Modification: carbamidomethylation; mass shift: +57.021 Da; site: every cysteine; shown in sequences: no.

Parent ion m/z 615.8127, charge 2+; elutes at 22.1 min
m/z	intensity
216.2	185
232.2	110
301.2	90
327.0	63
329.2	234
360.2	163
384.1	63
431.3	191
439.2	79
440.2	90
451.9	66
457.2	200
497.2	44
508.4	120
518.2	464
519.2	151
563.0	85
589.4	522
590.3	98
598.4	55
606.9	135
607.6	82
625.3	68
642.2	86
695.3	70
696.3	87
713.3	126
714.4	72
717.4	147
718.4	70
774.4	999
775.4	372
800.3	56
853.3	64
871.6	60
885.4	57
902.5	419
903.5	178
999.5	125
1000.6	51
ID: SGALQGQASAQGR
Reliability: high
Close rivals: none
Chemical formula: C48H83N19O19 | Calculated mass: 1229.6113 Da | Precursor error: -0.3 ppm | Cleavages seen: 9 of 12 | Observed mass: 1229.611 Da
Peaks accounted for: 232.2 [y2 +GR]; 360.2 [y3 +Q]; 431.3 [y4 +A]; 518.2 [y5 +S]; 589.4 [y6 +A]; 717.4 [y7 +Q]; 774.4 [y8 +G]; 902.5 [y9 +Q]; 451.9 [y9 2+]; 508.4 [y10 2+ +L]; 216.2 [b3 +SGA]; 329.2 [b4 +L]; 457.2 [b5 +Q]; 642.2 [b7 +GQ]; 713.3 [b8 +A]; 800.3 [b9 +S]; 871.6 [b10 +A]; 999.5 [b11 +Q]; 885.4 [y9-NH3]; 439.2 [b5-H2O]; 440.2 [b5-NH3]; 497.2 [b6-NH3]; 625.3 [b7-NH3]; 695.3 [b8-H2O]; 696.3 [b8-NH3]; 853.3 [b10-H2O]; 301.2 [a4]; 606.9 [prec-H2O 2+]; 519.2 [y5 isotope]; 590.3 [y6 isotope]; 714.4 [b8 isotope]; 718.4 [y7 isotope]; 775.4 [y8 isotope]; 903.5 [y9 isotope]; 1000.6 [b11 isotope]

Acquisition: Taxon: Mus musculus. Sample details: treatment: pulsed SILAC heavy lysine diet. Proteolysis was carried out with trypsin. Dissociation method: CID. Fragment masses are of low resolution, good to about 0.5 m/z.